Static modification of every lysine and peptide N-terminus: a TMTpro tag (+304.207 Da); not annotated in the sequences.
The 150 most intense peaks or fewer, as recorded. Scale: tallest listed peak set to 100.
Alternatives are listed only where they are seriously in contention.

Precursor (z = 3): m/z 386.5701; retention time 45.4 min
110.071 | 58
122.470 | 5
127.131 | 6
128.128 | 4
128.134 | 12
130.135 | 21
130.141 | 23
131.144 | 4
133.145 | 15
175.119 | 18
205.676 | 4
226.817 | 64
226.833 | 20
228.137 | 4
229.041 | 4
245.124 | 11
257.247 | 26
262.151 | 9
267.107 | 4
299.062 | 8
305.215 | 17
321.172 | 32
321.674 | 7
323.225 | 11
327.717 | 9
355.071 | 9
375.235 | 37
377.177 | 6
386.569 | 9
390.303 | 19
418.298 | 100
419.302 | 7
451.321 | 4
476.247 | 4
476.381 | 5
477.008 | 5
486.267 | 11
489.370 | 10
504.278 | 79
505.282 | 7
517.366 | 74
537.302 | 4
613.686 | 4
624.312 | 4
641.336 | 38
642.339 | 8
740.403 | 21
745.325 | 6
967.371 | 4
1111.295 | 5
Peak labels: 175.12 (y1), 262.15 (y2), 375.24 (y3), 504.28 (y4), 641.34 (y5), 321.17 (y5^2), 740.40 (y6), 418.30 (b1), 517.37 (b2), 327.72 (b3^2), 245.12 (y2-17), 486.27 (y4-18), 624.31 (y5-17), 390.30 (a1), 489.37 (a2), 386.57 (p^3), 267.11 (int(HE)), 110.07 (immonium H), 305.22 (cleaved tag), 127.13 (reporter), 128.13 (reporter), 128.13 (reporter), 130.14 (reporter), 130.14 (reporter), 131.14 (reporter), 133.15 (reporter), 321.67 (y5^2+i), 419.30 (b1+i), 505.28 (y4+i), 642.34 (y5+i)
Match: LVHELSR [99%]
Modifications: only the fixed ones
Chemical formula: C45[13C]7H89N13[15N]2O14
Precursor mass error: -0.4 ppm
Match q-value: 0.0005
Taxon: Bdellovibrio bacteriovorus
Order not shown by the fragments: none

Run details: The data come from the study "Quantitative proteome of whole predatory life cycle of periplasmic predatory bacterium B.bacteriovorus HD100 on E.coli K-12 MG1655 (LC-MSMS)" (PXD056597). The material is from Bdellovibrio bacteriovorus HD100. Experimental condition: strain: HD100 and K-12 MG1655; material: cell pellet; genotype: wild type; medium: Ca/HEPES buffer. Protein digestion was performed with trypsin. Source instrument: Orbitrap Fusion Lumos.